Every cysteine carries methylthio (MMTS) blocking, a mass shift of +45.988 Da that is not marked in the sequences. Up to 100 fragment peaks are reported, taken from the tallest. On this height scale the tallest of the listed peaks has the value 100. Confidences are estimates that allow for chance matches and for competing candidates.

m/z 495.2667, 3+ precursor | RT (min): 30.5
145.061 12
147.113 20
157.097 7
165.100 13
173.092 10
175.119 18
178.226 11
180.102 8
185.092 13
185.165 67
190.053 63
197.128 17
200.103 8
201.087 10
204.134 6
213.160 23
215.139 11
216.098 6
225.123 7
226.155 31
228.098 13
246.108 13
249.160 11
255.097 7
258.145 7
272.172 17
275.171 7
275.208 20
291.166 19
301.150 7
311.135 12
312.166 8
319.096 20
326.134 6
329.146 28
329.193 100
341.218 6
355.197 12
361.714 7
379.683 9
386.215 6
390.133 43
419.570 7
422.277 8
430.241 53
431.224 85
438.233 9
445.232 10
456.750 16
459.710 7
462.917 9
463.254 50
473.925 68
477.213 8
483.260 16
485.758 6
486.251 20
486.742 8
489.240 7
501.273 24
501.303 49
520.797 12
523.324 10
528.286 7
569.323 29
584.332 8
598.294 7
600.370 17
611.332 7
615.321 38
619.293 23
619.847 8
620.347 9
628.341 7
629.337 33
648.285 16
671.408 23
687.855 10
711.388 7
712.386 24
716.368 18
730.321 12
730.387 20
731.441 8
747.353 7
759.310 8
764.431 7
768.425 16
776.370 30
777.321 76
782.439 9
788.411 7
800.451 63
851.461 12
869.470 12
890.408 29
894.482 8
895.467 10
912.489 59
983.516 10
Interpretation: SGTTPKPVTNATPGR 99%
Modifications: none | Chemical formula: C62H106N20O22 | Calculated mass: 1482.7791 Da | Share of listed intensity explained: 30% | Precursor neutral mass: 1482.778 Da | Stretches of unproven order: S1-G2, P7-V8, P13-G14
Ions assigned:
mz,ion
145.061,b2
165.100,y3++
175.119,y1
228.098,b3-H2O
246.108,b3
312.166,y3-NH3
329.146,b4-H2O
329.193,y3
422.277,internal PKPV
430.241,y4
456.750,y9++
501.273,y5
520.797,y10++
523.324,internal PKPVT
569.323,y11++
598.294,y6-NH3
611.332,y12-NH3++
615.321,y6
619.847,y12++
620.347,y12++ isotope
716.368,y7
768.425,b8
851.461,b9-H2O
869.470,b9
894.482,y9-H2O
895.467,y9-NH3
912.489,y9
983.516,b10

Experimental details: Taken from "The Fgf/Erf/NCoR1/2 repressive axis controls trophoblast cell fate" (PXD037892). The specimen is from Mus musculus. The sample: strain: TSGFP trophoblast stem cell line; material: trophoblast stem cells; genotype: Tbl1x-3xFlag overexpression; treatment: PD0325901; dose: 3 µM; extract: anti-FLAG co-immunoprecipitation of nuclear extract, on-bead digest; method: Orbitrap Fusion Lumos. Digestion protease: trypsin. Fragmentation | HCD.